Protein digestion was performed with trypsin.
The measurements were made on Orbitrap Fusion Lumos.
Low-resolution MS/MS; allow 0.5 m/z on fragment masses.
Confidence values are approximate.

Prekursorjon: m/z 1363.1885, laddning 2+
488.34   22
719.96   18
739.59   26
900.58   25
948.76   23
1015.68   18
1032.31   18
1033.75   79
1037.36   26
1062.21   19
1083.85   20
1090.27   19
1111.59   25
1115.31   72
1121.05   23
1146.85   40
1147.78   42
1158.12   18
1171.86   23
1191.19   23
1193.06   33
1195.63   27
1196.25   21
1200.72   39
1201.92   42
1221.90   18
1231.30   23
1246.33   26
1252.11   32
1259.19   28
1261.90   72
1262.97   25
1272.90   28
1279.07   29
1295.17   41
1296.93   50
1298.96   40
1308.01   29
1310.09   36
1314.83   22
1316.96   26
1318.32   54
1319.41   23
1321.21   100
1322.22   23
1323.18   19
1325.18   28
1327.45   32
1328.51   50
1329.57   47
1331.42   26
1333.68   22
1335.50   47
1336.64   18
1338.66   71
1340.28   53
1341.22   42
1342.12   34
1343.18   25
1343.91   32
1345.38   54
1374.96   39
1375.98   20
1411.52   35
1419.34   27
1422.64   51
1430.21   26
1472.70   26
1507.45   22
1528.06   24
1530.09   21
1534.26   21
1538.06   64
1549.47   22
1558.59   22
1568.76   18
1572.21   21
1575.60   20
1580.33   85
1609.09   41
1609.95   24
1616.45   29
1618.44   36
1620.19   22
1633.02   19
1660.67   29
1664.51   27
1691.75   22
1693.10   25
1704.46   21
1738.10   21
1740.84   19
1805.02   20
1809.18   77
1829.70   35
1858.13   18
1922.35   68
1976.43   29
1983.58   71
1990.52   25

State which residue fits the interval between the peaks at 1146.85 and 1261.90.
Measured gap 115.05 versus residue mass 115.03: a match to aspartate (D).

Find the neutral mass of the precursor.
The calculation (m/z − 1.00728) × 2 returns 2724.362 Da.

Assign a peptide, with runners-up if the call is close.
#1 PIDNGPPILAEAYLDISGSSINPSER, firm

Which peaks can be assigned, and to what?
y10+ at 1033.75 | y21++ at 1115.31 | y11+ at 1146.85 | b12-NH3+ at 1171.86 | y23++ at 1200.72 | y12+ at 1261.90 | y12+ iso1 at 1262.97 | y25++ at 1314.83 | y13+ at 1374.96 | y13+ iso1 at 1375.98 | y14+ at 1538.06 | y15+ at 1609.09 | y15+ iso1 at 1609.95 | b16+ at 1693.10 | y16+ at 1738.10 | y17+ at 1809.18 | y18+ at 1922.35